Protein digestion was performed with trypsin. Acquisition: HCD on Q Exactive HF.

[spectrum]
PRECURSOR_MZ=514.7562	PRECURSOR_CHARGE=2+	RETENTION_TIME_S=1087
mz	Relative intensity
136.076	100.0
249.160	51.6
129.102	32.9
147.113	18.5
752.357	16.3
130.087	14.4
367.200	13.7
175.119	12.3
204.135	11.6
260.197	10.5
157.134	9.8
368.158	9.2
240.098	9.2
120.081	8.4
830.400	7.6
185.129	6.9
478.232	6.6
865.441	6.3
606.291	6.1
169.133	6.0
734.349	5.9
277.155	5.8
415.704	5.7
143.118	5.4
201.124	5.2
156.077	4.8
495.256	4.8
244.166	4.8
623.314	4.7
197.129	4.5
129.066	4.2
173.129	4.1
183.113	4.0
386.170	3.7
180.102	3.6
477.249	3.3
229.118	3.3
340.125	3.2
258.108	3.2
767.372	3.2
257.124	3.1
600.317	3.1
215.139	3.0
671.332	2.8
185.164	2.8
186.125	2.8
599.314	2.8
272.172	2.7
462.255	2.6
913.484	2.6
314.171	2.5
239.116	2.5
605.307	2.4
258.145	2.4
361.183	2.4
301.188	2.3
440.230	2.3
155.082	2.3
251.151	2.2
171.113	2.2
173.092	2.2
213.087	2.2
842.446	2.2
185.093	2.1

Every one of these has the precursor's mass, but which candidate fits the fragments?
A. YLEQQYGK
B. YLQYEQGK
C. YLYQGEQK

Chosen: A (YLEQQYGK).

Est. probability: 99%
Peak annotations: y1-18 at 129.102; y1-17 at 130.087; imm. Y at 136.076; y1 at 147.113; y2-18 at 186.125; y2 at 204.135; int EQ-18 at 240.098; a2 at 249.160; int QQ at 257.124; int EQ at 258.108; b2 at 277.155; y3 at 367.200; int EQQ-18 at 368.158; int EQQ at 386.170; y4-18 at 477.249; y4-17 at 478.232; y4 at 495.256; y5-17 at 606.291; y5 at 623.314; y6-18 at 734.349; y6 at 752.357; y7 at 865.441